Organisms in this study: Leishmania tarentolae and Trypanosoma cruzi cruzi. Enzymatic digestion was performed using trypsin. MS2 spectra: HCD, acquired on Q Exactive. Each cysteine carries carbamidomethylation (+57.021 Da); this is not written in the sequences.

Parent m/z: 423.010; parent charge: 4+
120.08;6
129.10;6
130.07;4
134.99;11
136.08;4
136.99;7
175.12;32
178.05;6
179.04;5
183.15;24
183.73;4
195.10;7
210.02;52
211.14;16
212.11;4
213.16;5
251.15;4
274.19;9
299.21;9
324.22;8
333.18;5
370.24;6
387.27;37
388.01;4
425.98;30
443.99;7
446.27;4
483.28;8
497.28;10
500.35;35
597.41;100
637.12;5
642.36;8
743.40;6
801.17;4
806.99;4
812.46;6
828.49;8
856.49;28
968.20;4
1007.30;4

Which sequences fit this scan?
RKLEDTLHVPLLVR
Match confidence: 99%

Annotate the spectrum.
ion	m/z
y(1)	175.12
int PL-CO	183.15
int PL	211.14
int LV	213.16
int LH	251.15
y(2)	274.19
y(5)++	299.21
y(3)-NH3	370.24
y(3)	387.27
b(8)++	497.28
y(4)	500.35
y(5)	597.41
b(5)	642.36
b(6)	743.40
a(7)	828.49
b(7)	856.49

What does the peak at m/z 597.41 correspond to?
The m/z 597.41 peak is y(5), meaning the last 5 residues (PLLVR), charge 1+.